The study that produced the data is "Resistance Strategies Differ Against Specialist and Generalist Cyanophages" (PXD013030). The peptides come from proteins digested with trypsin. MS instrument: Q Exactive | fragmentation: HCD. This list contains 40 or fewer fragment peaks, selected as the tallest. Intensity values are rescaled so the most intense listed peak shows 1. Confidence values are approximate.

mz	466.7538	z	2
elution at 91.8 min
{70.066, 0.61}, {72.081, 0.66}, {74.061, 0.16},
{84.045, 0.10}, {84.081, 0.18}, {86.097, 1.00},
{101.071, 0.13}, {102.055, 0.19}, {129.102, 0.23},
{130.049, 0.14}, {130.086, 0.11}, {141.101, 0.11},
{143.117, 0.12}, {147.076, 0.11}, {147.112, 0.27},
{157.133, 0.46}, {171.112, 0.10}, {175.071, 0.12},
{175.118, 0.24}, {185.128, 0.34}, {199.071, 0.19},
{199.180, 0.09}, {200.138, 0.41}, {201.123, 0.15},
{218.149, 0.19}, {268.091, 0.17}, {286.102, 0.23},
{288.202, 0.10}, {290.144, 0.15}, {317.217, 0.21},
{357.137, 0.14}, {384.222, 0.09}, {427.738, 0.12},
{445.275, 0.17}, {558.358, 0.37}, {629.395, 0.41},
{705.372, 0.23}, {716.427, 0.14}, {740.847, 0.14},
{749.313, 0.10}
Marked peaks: 72.08 V immonium | 84.05 Q-NH3 immonium | 84.08 K-NH3 immonium | 86.10 L/I immonium | 101.07 Q immonium | 102.06 a1 | 129.10 y1-H2O | 130.05 b1 | 130.09 y1-NH3 | 143.12 int VA-CO | 147.08 int SS-CO | 147.11 y1 | 157.13 int AI-CO | 171.11 int VA | 175.07 int SS | 185.13 int AI | 199.07 b2-H2O | 200.14 y2-H2O | 201.12 y2-NH3 | 218.15 y2 | 286.10 b3-H2O | 317.22 y3 | 357.14 b4-H2O | 445.28 y4 | 558.36 y5 | 629.40 y6 | 716.43 y7
Best match: [+42.0106]-SSSAIQVAK, 0.99
Calculated monoisotopic mass: 931.4975 Da
Backbone bonds with an ion: 8 of 8
Residues whose order the peaks leave open: none